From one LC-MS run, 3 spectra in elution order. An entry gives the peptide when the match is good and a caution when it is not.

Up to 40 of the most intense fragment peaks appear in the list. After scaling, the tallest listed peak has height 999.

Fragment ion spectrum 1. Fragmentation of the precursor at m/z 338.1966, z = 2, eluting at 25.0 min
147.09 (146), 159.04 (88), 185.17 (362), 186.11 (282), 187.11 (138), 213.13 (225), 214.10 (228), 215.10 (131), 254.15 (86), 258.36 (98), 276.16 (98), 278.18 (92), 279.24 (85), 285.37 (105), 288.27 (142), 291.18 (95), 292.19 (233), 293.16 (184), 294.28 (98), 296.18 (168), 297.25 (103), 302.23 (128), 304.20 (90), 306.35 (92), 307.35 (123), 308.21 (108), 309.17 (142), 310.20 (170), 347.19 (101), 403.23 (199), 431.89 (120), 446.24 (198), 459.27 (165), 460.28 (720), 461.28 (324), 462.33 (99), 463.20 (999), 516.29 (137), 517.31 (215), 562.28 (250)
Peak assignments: -
Matches: no reliable match

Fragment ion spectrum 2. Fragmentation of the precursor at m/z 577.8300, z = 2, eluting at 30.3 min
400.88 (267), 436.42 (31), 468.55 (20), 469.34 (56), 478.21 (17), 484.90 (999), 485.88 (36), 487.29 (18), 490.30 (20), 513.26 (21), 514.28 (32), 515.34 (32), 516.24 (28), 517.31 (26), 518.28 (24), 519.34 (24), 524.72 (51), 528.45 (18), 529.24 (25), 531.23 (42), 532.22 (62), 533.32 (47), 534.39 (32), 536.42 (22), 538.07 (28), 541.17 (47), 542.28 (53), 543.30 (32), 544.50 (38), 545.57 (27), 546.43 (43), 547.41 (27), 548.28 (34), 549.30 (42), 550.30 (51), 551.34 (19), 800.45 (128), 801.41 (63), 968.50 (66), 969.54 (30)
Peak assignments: y4 (487.29); y7 (800.45); y7^2 (400.88); y9 (968.50); y9^2 (484.90); y4-H2O (469.34); y7+i (801.41); y9+i (969.54)
Matches: {"SVPAPESAIKR": "probable, 90%"}

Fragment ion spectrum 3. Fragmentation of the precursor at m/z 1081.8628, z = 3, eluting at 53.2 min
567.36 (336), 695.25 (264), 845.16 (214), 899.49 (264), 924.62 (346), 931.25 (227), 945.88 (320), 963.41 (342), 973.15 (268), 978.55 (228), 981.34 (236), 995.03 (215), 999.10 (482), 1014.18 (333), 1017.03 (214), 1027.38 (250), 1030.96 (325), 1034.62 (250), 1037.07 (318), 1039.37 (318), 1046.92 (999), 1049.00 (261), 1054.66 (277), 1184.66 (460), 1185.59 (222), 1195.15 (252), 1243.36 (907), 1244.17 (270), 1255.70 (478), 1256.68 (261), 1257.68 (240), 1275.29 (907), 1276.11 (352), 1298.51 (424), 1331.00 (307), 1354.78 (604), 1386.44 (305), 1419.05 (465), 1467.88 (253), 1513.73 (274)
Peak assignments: y10 (1184.66); y11 (1255.70); y12 (1354.78); y24^2 (1275.29); y28^2 (1467.88); y30^3 (1049.00); b20^2 (995.03); b21^2 (1030.96); y4 or b6 (567.36); b19^2 or y27^3 (945.88); y10+i (1185.59); y11+i (1256.68)
Matches: {"VPIVSAQPHM[+15.9949]GVGM[+15.9949]GTHSAVALGGFQDFC[+57.0215]LK": "uncertain, 60%"}

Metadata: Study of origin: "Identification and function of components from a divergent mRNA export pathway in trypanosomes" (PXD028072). The sample comes from Trypanosoma cruzi Dm28c. Sample details: strain: Dm28c; treatment: pull-down bait TcSub2. Digestion enzyme: trypsin. The spectra were recorded on LTQ Orbitrap XL ETD. Fragments were measured at unit resolution, so match them within 0.5 m/z.